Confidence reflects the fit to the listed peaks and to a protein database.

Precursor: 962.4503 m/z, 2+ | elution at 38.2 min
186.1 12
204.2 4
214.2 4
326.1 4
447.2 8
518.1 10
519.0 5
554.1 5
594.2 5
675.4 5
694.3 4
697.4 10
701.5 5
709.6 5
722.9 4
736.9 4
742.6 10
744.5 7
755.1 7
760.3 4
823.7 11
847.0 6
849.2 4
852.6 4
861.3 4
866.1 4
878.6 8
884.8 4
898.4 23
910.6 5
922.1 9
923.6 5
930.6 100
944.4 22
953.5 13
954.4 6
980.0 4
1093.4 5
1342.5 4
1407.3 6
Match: NVMADTQM[Oxidation]RETIAGGEGK, probable, 85%
PTMs: oxidation on M8 | Chemical formula: C76H130N24O30S2 | Monoisotopic mass: 1922.8826 Da | Mass error: +1.8 ppm | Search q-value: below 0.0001 | Source protein: Flotillin-like protein FloA (floA, D6GTG3) | Position in protein: 303-320 | Taxon: Filifactor alocis
Fragment assignments:
186.1 12 a2 or y2-H2O
204.2 4 y2
214.2 4 b2
326.1 4 unassigned
447.2 8 y5
518.1 10 y6
519.0 5 unassigned
554.1 5 unassigned
594.2 5 unassigned
675.4 5 unassigned
694.3 4 unassigned
697.4 10 y13²⁺
701.5 5 unassigned
709.6 5 unassigned
722.9 4 unassigned
736.9 4 unassigned
742.6 10 unassigned
744.5 7 unassigned
755.1 7 y14²⁺
760.3 4 b7
823.7 11 unassigned
847.0 6 y16-H2O²⁺
849.2 4 unassigned
852.6 4 unassigned
861.3 4 unassigned
866.1 4 unassigned
878.6 8 unassigned
884.8 4 unassigned
898.4 23 unassigned
910.6 5 unassigned
922.1 9 unassigned
923.6 5 unassigned
930.6 100 unassigned
944.4 22 unassigned
953.5 13 p-H2O²⁺
954.4 6 unassigned
980.0 4 unassigned
1093.4 5 unassigned
1342.5 4 unassigned
1407.3 6 unassigned

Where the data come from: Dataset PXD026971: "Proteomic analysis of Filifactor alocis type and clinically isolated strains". organism=Filifactor alocis. The study compares the whole proteomes of a Filifactor alocis reference strain and nine clinical oral isolates by label-free quantification, in triplicate cultures per strain. Strains carrying the RTX toxin gene ftxA are compared with strains lacking it. Plate-grown cells (FAA, anaerobic, 3 days) suspended in PBS, digested with PreOmics iST kit; nano-LC C18 (EASY-Spray) 110 min gradient, Orbitrap Fusion DDA, HCD ion trap MS/MS; pooled reference sample for Progenesis label-free quantification. Sample conditions: material: cells; medium: fastidious anaerobe agar; time: 3 days; extract: tryptic digest (PreOmics iST). Proteins were digested with trypsin. Instrument = Orbitrap Fusion; fragmentation = HCD. Fragment masses are of low resolution, good to about 0.5 m/z.